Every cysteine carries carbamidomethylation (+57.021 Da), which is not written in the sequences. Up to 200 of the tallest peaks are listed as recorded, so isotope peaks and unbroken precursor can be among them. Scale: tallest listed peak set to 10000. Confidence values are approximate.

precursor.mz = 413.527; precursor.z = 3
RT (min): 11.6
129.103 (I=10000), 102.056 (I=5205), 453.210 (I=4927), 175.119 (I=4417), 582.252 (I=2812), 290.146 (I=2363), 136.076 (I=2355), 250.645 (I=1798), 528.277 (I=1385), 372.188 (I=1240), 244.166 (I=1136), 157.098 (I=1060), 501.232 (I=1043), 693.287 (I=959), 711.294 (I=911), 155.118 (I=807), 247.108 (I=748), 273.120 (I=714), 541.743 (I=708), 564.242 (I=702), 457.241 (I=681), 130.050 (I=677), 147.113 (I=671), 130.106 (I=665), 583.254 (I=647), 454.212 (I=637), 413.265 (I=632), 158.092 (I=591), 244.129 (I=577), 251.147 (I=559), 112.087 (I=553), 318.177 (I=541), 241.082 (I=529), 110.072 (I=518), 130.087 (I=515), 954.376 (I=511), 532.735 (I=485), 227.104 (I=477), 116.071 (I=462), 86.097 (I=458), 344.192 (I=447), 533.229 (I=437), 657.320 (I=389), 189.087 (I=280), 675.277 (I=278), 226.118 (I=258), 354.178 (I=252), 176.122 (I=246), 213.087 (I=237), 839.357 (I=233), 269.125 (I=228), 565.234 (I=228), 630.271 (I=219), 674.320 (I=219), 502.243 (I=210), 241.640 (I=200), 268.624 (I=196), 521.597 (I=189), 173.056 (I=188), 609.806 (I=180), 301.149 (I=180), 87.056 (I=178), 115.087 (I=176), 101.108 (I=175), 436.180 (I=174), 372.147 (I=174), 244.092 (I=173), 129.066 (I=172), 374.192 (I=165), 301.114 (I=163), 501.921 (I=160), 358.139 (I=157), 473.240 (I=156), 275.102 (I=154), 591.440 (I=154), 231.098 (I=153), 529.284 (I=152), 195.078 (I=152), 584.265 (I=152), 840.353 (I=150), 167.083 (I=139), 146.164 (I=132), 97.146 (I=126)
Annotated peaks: 175.119 [y1+ +R] | 290.146 [y2+ +D] | 453.210 [y3+ +Y] | 582.252 [y4+ +E] | 711.294 [y5+ +E] | 839.357 [y7+ +GA] | 954.376 [y8+ +D] | 541.743 [y9++ +K] | 157.098 [b2+ +GV] | 457.241 [b5+ +KDG] | 528.277 [b6+ +A] | 657.320 [b7+ +E] | 532.735 [b10++ +EYD] | 158.092 [y1-NH3+] | 273.120 [y2-NH3+] | 436.180 [y3-NH3+] | 564.242 [y4-H2O+] | 693.287 [y5-H2O+] | 533.229 [y9-NH3++] | 129.103 [a2+] | 129.066 [internal GA] | 173.056 [internal DG] | 244.092 [internal DGA] | 244.129 [internal KD] | 301.149 [internal KDG] | 372.188 [internal KDGA] | 101.108 [Imm-K] | 102.056 [Imm-E] | 112.087 [Imm-R-NH3] | 136.076 [Imm-Y] | 130.106 [a2+ 13C] | 176.122 [y1+ 13C] | 454.212 [y3+ 13C] | 529.284 [b6+ 13C] | 583.254 [y4+ 13C] | 840.353 [y7+ 13C]
What it could be: {"GVKDGAEEYDR": "firm"}
Modifications: none
Theoretical neutral mass: 1237.5575 Da
Explained intensity: 73%
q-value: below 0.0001
From protein: Sec-independent protein translocase protein TatA (tatA, A1B0H4)
Position in protein: 43-53
Taxon: Paracoccus denitrificans
Residues the ladder does not order: G1-V2

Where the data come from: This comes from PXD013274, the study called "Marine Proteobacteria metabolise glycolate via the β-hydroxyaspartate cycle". Organism(s): Paracoccus denitrificans PD1222. The study asks how marine Proteobacteria assimilate glyoxylate derived from glycolate, and proposes the β-hydroxyaspartate cycle. The proteome of Paracoccus denitrificans grown on glycolate was compared with growth on succinate, with four replicate cultures per carbon source. Sample conditions: strain: PD1222; material: cells; time: mid-exponential phase; extract: SDS lysate, tryptic peptides (SP3). Proteolysis was carried out with trypsin. Instrument = Q Exactive.